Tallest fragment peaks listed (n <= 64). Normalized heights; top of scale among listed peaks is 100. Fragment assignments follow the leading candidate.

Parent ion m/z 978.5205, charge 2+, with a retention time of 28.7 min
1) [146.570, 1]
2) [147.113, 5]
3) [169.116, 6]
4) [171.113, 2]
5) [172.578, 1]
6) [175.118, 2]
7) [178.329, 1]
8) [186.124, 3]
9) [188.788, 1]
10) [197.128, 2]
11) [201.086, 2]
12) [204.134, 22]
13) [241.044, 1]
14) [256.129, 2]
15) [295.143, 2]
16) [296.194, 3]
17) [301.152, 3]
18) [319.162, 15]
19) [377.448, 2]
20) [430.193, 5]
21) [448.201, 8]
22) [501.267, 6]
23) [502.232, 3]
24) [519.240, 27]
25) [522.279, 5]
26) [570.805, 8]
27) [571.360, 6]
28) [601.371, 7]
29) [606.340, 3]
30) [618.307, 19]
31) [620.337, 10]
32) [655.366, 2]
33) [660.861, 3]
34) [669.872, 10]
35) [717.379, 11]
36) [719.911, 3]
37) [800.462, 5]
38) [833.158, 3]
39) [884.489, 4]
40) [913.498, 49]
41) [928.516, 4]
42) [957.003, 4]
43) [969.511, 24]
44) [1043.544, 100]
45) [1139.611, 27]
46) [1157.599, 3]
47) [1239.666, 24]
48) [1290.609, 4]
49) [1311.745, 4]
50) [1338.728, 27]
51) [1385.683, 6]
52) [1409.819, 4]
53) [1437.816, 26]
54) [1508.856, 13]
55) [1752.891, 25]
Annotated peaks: 147.113 y1, 171.113 VA internal, 186.124 y2-H2O, 197.128 PV internal, 201.086 AE internal, 204.134 y2, 296.194 PVV internal, 301.152 y3-H2O, 319.162 y3, 430.193 y4-H2O, 448.201 y4, 519.240 y5, 522.279 b10++, 570.805 b11++, 571.360 b5, 618.307 y6, 620.337 b12++, 655.366 b6-NH3, 660.861 b13-H2O++, 669.872 b13++, 717.379 y7, 800.462 b7, 913.498 y9, 928.516 b9, 969.511 precursor-H2O++, 1043.544 b10, 1239.666 b12, 1338.728 b13, 1385.683 y14, 1437.816 b14, 1508.856 b15, 1752.891 b17
Top candidate: RTTVITQGADPVVVAEDGK
Conf.: 99%
PTMs: none
Elemental formula: C83H142N24O30
Explained intensity: 83%
Bond coverage: 12 of 18
Measured neutral mass: 1955.026 Da

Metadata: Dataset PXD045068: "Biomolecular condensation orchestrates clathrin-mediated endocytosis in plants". Sample organism: Arabidopsis thaliana. Conditions of this sample: strain: PSB-D; material: cell suspension culture. Proteins were proteolysed with trypsin. Acquisition was done on Q Exactive.